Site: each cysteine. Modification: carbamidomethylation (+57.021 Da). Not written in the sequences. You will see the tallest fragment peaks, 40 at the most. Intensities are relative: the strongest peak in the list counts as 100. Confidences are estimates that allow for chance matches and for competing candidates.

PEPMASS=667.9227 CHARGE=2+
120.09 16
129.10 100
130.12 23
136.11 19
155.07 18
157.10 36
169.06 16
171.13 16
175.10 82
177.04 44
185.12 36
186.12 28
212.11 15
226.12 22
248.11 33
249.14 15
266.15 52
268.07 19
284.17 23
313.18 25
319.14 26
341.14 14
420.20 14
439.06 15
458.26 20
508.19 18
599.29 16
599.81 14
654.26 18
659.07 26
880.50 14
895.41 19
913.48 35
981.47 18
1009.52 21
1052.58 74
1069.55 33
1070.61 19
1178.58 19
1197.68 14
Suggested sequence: HKATLLGLGLRR, 90%
PTMs: none | Molecular formula: C59H107N21O14 | Share of listed intensity explained: 36% | Bond coverage: 3 of 11 | From protein: Large ribosomal subunit protein uL30 (rpmD, P0AG53) | Location: 20-31 | Organism: Escherichia coli | Neutral mass: 1333.831 Da
Peak identities:
120.09 16 <unknown>
129.10 100 <unknown>
130.12 23 <unknown>
136.11 19 <unknown>
155.07 18 <unknown>
157.10 36 <y1-H2O>
169.06 16 <unknown>
171.13 16 <unknown>
175.10 82 <y1>
177.04 44 <unknown>
185.12 36 <unknown>
186.12 28 <unknown>
212.11 15 <unknown>
226.12 22 <unknown>
248.11 33 <b2-H2O>
249.14 15 <unknown>
266.15 52 <b2>
268.07 19 <unknown>
284.17 23 <unknown>
313.18 25 <y2-H2O>
319.14 26 <b3-H2O>
341.14 14 <unknown>
420.20 14 <b4-H2O>
439.06 15 <unknown>
458.26 20 <unknown>
508.19 18 <unknown>
599.29 16 <y11(2+)>
599.81 14 <unknown>
654.26 18 <unknown>
659.07 26 <p-H2O(2+)>
880.50 14 <y8-NH3>
895.41 19 <unknown>
913.48 35 <unknown>
981.47 18 <unknown>
1009.52 21 <unknown>
1052.58 74 <unknown>
1069.55 33 <y10>
1070.61 19 <y10 iso1>
1178.58 19 <unknown>
1197.68 14 <y11>

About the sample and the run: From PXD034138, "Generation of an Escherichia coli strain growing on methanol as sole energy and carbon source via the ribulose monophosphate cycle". The sample derives from Escherichia coli. The study compares the proteome of an ancestral methanol-dependent Escherichia coli strain (BW25113 ΔfrmA ΔtpiA expressing mdh, hps and phi) grown on methanol plus pyruvate with that of an evolved synthetic methylotroph grown on methanol alone. Five biological replicate cultures per strain were harvested at mid-exponential phase and analysed by label-free proteomics. The sample: material: cells. The protease used was trypsin. Measurements were performed with Orbitrap Fusion Lumos as the instrument. Fragment m/z values are accurate only to about 0.5.